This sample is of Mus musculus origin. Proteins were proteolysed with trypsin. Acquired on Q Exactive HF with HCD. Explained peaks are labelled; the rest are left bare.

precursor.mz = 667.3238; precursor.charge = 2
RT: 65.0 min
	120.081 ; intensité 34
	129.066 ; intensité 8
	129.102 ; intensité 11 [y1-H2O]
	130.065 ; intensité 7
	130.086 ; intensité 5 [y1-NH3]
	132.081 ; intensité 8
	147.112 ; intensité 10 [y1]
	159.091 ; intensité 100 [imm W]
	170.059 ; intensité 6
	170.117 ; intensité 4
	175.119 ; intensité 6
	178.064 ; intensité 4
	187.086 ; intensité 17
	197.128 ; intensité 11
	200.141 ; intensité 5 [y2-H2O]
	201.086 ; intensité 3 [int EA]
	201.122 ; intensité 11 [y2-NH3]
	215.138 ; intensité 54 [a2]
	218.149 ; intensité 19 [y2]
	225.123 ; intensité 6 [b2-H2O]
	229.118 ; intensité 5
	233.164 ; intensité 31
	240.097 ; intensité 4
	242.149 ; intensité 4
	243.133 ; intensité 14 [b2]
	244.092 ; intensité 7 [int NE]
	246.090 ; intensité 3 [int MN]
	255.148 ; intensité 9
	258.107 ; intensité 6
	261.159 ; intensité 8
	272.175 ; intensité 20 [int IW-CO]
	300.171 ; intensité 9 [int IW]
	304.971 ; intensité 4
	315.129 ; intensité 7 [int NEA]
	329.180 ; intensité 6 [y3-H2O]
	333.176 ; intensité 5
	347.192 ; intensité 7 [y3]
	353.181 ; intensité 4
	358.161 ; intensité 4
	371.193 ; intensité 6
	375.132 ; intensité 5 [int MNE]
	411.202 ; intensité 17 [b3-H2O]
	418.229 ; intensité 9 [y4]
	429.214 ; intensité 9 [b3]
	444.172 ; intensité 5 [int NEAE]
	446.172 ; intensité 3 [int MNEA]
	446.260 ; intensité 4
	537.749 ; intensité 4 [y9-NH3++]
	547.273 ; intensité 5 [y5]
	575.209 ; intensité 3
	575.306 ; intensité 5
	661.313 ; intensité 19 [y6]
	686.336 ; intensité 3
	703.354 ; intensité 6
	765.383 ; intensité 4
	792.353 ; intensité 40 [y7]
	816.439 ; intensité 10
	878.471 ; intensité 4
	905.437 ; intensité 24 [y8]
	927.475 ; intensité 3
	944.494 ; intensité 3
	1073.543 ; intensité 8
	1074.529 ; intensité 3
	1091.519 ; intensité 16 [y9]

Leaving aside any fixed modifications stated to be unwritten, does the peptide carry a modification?
Nope.

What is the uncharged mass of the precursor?
In daltons, 1332.633, from (m/z − 1.00728) × 2.

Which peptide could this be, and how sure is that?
{"EIWLMNEAEAK": "99%"}

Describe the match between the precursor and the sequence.
theoretical_mz=667.3265; error=-4.0 ppm.

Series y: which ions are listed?
y1, y2, y3, y4, y5, y6, y7, y8 and y9.

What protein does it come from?
Dynein regulatory complex protein 1 (Drc1, Q3USS3), residues 400 to 410.